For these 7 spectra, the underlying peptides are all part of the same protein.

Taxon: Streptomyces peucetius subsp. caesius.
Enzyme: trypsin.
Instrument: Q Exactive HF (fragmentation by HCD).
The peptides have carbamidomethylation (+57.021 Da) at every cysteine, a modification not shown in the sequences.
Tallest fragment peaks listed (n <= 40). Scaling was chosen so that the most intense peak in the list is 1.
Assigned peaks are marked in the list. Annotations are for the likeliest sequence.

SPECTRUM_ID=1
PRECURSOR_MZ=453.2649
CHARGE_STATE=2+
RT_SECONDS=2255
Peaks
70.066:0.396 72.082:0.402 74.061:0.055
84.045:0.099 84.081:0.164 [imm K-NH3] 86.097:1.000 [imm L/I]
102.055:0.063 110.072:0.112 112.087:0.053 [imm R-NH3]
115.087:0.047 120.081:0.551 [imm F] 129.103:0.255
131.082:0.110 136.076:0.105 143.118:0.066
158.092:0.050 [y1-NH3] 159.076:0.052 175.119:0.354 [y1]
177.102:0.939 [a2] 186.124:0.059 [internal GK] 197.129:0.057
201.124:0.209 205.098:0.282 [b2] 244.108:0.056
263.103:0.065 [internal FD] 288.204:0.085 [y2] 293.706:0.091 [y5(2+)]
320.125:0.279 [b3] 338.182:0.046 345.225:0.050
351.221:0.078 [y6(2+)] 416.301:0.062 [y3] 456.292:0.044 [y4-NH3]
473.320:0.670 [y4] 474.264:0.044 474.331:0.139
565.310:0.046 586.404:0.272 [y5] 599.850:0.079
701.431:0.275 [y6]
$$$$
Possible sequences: {"GFDIGKLR": "99%"}

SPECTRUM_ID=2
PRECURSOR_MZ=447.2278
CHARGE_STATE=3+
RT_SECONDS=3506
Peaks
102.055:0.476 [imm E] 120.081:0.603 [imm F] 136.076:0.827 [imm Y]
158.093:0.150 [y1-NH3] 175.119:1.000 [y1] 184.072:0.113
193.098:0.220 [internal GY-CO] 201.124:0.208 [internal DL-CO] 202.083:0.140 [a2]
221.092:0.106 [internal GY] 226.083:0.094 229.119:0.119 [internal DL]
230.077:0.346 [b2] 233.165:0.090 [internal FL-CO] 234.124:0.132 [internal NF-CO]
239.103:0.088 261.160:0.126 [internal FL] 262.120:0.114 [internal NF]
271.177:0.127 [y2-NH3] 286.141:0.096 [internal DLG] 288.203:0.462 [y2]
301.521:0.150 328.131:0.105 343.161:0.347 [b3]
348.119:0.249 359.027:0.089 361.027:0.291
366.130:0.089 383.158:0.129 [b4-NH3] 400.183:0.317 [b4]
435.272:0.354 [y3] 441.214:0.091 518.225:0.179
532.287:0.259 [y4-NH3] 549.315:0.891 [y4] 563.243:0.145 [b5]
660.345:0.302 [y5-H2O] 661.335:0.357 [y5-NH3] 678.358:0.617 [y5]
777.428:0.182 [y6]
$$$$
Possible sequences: {"NDLGYVENFLR": "99%"}

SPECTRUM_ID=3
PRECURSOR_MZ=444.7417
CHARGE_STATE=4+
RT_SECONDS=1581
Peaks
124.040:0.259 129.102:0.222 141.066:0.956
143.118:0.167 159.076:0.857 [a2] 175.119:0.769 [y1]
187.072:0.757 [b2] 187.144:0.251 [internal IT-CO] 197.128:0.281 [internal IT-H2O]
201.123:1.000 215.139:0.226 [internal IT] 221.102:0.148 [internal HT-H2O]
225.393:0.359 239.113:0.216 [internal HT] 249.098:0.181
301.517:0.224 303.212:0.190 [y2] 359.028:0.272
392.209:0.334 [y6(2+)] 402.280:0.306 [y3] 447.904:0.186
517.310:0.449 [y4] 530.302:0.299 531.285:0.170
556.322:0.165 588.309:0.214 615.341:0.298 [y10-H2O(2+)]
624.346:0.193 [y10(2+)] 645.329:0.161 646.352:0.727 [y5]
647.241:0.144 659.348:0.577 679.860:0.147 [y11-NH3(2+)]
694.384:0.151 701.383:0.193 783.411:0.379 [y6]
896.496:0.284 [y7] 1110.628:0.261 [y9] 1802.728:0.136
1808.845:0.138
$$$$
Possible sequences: {"GEITQHTLLHEDVKR": "99%"}

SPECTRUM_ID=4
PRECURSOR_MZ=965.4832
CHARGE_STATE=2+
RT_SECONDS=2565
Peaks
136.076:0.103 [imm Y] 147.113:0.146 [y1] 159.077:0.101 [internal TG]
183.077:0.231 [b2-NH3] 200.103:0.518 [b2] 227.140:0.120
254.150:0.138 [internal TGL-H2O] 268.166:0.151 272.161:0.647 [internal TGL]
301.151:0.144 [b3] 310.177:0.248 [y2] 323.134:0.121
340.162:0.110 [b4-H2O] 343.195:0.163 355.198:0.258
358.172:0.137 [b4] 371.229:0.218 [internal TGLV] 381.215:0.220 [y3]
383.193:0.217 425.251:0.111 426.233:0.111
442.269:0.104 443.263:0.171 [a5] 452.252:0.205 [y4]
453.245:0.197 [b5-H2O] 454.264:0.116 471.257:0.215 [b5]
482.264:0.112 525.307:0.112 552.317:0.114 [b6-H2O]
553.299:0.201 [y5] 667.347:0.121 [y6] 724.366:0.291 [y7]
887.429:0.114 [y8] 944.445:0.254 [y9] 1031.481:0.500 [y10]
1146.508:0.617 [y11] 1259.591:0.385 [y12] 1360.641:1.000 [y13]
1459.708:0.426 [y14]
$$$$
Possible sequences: {"AQTGLVTLDSGYGNTAAYK": "99%"}

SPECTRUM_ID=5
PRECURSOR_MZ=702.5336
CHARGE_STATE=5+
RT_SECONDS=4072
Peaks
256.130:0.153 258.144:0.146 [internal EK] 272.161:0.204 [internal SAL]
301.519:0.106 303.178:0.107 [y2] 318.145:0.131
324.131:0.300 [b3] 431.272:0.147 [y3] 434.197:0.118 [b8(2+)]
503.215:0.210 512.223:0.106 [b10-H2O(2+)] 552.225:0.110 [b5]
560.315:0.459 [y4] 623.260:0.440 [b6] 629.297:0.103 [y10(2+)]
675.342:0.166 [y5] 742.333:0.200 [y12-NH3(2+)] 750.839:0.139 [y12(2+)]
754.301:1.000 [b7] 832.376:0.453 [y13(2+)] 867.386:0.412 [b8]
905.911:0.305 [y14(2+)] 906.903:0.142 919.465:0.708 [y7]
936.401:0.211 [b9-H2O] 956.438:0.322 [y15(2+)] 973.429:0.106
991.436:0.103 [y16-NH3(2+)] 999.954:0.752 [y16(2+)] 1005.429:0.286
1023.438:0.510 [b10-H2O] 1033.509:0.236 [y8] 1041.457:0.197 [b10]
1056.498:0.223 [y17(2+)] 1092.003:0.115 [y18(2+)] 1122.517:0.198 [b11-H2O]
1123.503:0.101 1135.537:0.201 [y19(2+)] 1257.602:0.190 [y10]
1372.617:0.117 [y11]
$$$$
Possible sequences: {"DAHPMAMLSSVVSALSTFYQDSHNPFDEKQR": "99%"}

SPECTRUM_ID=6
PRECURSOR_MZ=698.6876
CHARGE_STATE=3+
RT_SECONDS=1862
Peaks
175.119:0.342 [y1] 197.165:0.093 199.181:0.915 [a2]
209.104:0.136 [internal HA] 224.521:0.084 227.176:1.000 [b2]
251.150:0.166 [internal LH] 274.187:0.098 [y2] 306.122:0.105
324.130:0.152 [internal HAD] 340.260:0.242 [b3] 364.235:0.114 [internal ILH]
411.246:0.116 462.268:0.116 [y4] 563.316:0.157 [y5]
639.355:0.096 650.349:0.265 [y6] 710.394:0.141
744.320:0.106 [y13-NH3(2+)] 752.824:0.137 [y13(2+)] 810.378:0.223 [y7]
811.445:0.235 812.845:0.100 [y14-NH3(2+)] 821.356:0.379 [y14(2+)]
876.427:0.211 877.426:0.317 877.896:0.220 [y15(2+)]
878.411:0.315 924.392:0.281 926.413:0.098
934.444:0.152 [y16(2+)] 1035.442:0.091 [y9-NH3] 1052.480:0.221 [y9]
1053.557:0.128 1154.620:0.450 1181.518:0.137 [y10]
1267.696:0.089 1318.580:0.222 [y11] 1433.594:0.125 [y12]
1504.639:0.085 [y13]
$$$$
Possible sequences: {"LLILHADHEQNCSTSTVR": "99%"}
Further peaks fit a co-eluting peptide: KITELTAVEHVR (2+), giving 411.25 y3, 639.36 y5, 710.39 y6, 811.45 y7, 1154.62 y10, 1267.70 y11

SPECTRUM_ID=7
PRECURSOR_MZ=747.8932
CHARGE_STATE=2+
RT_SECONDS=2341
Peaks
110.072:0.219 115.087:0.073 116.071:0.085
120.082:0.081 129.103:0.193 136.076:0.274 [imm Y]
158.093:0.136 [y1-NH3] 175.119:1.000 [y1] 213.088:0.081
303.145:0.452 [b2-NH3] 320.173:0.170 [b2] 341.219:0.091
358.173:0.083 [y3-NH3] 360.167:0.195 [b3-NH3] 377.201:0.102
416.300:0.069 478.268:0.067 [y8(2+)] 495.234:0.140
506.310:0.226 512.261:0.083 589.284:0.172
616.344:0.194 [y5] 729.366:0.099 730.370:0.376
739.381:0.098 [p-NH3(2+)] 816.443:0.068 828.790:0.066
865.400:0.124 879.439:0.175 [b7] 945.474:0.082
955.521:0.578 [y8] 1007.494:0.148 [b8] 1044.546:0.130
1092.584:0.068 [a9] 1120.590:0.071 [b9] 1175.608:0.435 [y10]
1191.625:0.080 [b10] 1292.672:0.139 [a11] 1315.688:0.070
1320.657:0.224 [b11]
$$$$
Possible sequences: {"YRGYPIEQLAER": "99%"}

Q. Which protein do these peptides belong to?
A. Citrate synthase (OGH68_12335, A0ABY6I8L1).

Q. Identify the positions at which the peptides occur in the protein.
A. GFDIGKLR (28-35), AQTGLVTLDSGYGNTAAYK (36-54), YRGYPIEQLAER (69-80), GEITQHTLLHEDVKR (106-120), DAHPMAMLSSVVSALSTFYQDSHNPFDEKQR (128-158), NDLGYVENFLR (190-200), LLILHADHEQNCSTSTVR (223-240).

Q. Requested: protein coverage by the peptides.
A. That is 114 of 429 residues, so 27%.